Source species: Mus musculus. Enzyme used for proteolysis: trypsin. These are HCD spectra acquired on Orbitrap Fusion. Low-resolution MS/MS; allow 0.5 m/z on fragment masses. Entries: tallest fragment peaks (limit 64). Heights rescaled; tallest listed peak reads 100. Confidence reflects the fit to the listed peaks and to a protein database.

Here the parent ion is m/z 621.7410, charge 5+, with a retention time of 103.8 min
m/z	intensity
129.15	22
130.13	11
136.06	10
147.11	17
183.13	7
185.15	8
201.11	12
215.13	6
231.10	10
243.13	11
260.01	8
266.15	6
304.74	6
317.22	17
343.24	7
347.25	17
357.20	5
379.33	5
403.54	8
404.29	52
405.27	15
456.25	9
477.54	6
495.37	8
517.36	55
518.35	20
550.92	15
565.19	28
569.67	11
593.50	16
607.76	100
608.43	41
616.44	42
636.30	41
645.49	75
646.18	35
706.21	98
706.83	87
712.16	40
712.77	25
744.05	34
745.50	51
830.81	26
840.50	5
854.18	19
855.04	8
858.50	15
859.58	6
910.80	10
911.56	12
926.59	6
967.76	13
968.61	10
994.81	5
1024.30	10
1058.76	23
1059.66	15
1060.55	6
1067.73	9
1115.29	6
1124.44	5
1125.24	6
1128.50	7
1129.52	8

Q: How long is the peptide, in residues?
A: Its length is 27 residues.

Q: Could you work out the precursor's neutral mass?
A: Take the m/z, subtract 1.00728, multiply what remains by 5, and you get 3103.669 Da.

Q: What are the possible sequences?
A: KHINDLYEDLRDGHNLISLLEVLSGIK
Probability: 99%

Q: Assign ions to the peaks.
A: 147.11 -> y1, 317.22 -> y3, 404.29 -> y4, 517.36 -> y5, 616.44 -> y6, 745.50 -> y7, 858.50 -> y8, 266.15 -> b2, 379.33 -> b3, 608.43 -> b5, 304.74 -> b5++, 1128.50 -> b9, 854.18 -> b14++, 910.80 -> b15++, 607.76 -> b15+++, 967.76 -> b16++, 645.49 -> b16+++, 1024.30 -> b17++, 1067.73 -> b18++, 712.16 -> b18+++, 830.81 -> b21+++, 129.15 -> y1-H2O, 243.13 -> y2-NH3, 840.50 -> y8-H2O, 1115.29 -> b19-H2O++, 1058.76 -> y10 or b18-H2O++, 136.06 -> immonium Y, 405.27 -> y4 iso1, 518.35 -> y5 iso1, 859.58 -> y8 iso1

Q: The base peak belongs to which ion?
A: m/z 607.76 corresponds to b15+++, i.e. the first 15 residues (KHINDLYEDLRDGHN), charge 3+.

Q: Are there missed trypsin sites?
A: 2, C-terminal to K1 and R11.

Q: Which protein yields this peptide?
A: Microtubule-actin cross-linking factor 1, isoforms 1/2/3/4 (Macf1, Q9QXZ0), residues 97 to 123.